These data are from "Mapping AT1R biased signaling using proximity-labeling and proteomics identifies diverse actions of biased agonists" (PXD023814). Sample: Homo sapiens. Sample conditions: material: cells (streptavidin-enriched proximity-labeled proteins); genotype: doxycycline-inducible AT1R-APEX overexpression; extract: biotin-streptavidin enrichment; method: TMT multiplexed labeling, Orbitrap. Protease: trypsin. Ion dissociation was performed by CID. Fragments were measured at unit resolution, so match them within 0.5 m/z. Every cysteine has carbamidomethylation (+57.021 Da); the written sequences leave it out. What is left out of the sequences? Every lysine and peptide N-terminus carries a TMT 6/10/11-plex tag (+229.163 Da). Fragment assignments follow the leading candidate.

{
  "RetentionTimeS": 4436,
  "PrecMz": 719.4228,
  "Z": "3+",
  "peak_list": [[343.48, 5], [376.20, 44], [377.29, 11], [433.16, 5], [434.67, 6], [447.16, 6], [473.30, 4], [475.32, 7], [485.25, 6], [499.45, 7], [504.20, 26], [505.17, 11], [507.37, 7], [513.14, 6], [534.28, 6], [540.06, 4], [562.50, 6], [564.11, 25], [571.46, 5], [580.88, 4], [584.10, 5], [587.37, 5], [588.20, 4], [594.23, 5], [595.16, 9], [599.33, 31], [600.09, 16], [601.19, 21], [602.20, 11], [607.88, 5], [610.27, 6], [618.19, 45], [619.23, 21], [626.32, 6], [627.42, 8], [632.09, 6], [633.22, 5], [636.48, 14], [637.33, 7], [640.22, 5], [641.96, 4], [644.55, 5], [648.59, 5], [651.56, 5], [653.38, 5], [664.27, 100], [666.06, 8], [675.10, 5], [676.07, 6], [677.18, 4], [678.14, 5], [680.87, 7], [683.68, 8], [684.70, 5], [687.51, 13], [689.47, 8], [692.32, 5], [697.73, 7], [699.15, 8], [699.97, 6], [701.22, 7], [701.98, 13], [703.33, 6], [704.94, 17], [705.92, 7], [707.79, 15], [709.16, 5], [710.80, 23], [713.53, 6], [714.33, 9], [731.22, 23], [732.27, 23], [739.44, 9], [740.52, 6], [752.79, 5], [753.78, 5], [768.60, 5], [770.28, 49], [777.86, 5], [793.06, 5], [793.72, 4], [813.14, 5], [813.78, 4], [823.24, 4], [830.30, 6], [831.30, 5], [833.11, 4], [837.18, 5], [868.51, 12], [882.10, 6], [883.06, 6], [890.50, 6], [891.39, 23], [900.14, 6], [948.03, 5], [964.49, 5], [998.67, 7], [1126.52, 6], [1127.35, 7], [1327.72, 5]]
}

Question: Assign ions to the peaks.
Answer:
y1: 376.20
y1 13C: 377.29
a3: 485.25
y2: 504.20
y2 13C: 505.17
b8++: 564.11
b9++: 599.33
y3-NH3: 601.19
y3-NH3 13C: 602.20
y3: 618.19
y3 13C: 619.23
b4: 626.32
b10++: 664.27
y4-NH3: 714.33
y4: 731.22
b5: 739.44
b12++: 770.28
b6: 868.51
b14++: 891.39
b8: 1126.52

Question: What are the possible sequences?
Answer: LVALLEEEAEVINQK
Probability correct: 0.99
Not ruled out: -

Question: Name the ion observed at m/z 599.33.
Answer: At m/z 599.33: b9++, corresponding to the first 9 residues (LVALLEEEA), charge 2+.